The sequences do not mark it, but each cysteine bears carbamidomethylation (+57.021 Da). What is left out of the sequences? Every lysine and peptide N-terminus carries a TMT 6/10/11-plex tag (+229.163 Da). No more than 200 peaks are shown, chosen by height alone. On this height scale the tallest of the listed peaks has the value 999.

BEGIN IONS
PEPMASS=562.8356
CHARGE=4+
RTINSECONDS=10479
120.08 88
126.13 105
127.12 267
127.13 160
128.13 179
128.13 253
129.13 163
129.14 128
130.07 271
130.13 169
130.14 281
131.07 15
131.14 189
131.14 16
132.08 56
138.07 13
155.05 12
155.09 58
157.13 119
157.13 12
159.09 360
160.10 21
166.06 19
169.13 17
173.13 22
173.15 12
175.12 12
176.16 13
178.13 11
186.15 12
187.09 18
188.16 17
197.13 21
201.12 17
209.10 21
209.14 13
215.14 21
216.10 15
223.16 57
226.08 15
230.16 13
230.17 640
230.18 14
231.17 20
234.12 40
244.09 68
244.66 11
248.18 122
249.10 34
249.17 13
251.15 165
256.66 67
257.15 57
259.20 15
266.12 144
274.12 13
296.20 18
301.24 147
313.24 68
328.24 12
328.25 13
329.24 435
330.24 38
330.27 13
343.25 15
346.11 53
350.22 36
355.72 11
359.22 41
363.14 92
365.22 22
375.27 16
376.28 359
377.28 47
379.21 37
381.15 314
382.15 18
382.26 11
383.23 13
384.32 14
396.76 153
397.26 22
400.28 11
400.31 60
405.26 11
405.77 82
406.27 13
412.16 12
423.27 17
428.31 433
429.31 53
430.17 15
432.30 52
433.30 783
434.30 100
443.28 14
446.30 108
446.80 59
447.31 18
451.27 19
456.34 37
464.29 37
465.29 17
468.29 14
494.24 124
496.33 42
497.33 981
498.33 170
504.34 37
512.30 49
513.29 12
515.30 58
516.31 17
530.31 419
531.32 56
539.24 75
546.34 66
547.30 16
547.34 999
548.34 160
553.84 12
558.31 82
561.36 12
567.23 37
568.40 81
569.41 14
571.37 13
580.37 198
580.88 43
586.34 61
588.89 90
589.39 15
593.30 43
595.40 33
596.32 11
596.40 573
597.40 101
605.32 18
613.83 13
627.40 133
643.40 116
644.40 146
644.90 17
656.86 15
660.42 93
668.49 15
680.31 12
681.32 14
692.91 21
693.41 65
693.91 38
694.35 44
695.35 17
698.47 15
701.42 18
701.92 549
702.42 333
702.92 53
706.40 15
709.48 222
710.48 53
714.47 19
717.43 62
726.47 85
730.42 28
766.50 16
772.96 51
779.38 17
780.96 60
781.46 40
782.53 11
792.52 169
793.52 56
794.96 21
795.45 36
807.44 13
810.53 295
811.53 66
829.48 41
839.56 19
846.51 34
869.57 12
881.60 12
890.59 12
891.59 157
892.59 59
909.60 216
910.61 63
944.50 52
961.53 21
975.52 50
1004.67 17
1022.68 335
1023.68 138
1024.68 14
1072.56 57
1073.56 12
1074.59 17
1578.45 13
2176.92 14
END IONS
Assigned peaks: 376.28 -> y1 +K, 433.30 -> y2 +G, 547.34 -> y3 +N, 660.42 -> y4 +L, 846.51 -> y5 +W, 961.53 -> y6 +D, 613.83 -> y8(2+) +HQ, 329.24 -> b1 +V, 428.31 -> b2 +V, 497.33 -> b3 +S[-18.0106], 596.40 -> b4 +V, 709.48 -> b5 +L, 810.53 -> b6 +T, 909.60 -> b7 +V, 1022.68 -> b8 +L, 580.37 -> b9(2+) +H, 644.40 -> b10(2+) +Q, 701.92 -> b11(2+) +D, 794.96 -> b12(2+) +W, 530.31 -> y3-NH3, 643.40 -> y4-NH3, 829.48 -> y5-NH3, 944.50 -> y6-NH3, 1072.56 -> y7-NH3, 605.32 -> y8-NH3(2+), 792.52 -> b6-H2O, 891.59 -> b7-H2O, 1004.67 -> b8-H2O, 571.37 -> b9-H2O(2+), 692.91 -> b11-H2O(2+), 693.41 -> b11-NH3(2+), 301.24 -> a1, 400.31 -> a2, 568.40 -> a4, 782.53 -> a6, 881.60 -> a7, 173.13 -> internal TV-CO, 197.13 -> internal LT-H2O, 201.12 -> internal TV, 215.14 -> internal LT, 216.10 -> internal QD-CO, 223.16 -> internal LH-CO, 244.09 -> internal QD, 251.15 -> internal LH, 266.12 -> internal HQ, 350.22 -> internal VLH, 379.21 -> internal LHQ, 381.15 -> internal HQD, 383.23 -> internal S[-18.0106]VLT, 430.17 -> internal QDW, 451.27 -> internal TVLH, 494.24 -> internal LHQD, 567.23 -> internal HQDW, 159.09 -> W immonium, 230.17 -> whole tag, 126.13 -> tag reporter, 127.12 -> tag reporter, 127.13 -> tag reporter, 128.13 -> tag reporter, 128.13 -> tag reporter, 129.13 -> tag reporter, 129.14 -> tag reporter, 130.13 -> tag reporter, 130.14 -> tag reporter, 131.14 -> tag reporter, 131.14 -> tag reporter, 160.10 -> W immonium 13C, 231.17 -> whole tag 13C, 330.24 -> b1 13C, 377.28 -> y1 13C, 382.15 -> internal HQD 13C, 429.31 -> b2 13C, 434.30 -> y2 13C, 498.33 -> b3 13C, 531.32 -> y3-NH3 13C, 548.34 -> y3 13C, 569.41 -> a4 13C, 580.88 -> b9(2+) 13C, 597.40 -> b4 13C, 644.90 -> b10(2+) 13C, 693.91 -> b11-NH3(2+) 13C, 702.42 -> b11(2+) 13C, 702.92 -> b11(2+) 13C2, 710.48 -> b5 13C, 793.52 -> b6-H2O 13C, 795.45 -> b12(2+) 13C, 811.53 -> b6 13C, 892.59 -> b7-H2O 13C, 910.61 -> b7 13C, 1023.68 -> b8 13C, 1024.68 -> b8 13C2, 1073.56 -> y7-NH3 13C
Candidate sequences:
  VVS[-18.0106]VLTVLHQDWLNGK: 90%
Molecular formula: C99[13C]8H172N24[15N]2O26
Mass error: -0.5 ppm
Share of listed intensity explained: 78%
Bonds covered: 15 of 15
Residues whose order the peaks leave open: none

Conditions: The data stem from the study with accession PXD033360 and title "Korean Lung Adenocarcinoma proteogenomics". In terms of species, the sample is from Homo sapiens. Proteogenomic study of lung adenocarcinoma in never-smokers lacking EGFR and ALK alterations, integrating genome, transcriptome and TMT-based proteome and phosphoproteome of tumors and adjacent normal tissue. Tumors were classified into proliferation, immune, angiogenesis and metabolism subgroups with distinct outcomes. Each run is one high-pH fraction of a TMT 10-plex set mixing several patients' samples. Experimental condition: material: lung tissue; clinical group: never-smoker lung adenocarcinoma without EGFR or ALK alteration; extract: tryptic peptides, high-pH reversed-phase fraction, global proteome; fraction: 17. The peptides come from proteins digested with trypsin. Instrument used: Q Exactive. Fragmentation used: HCD.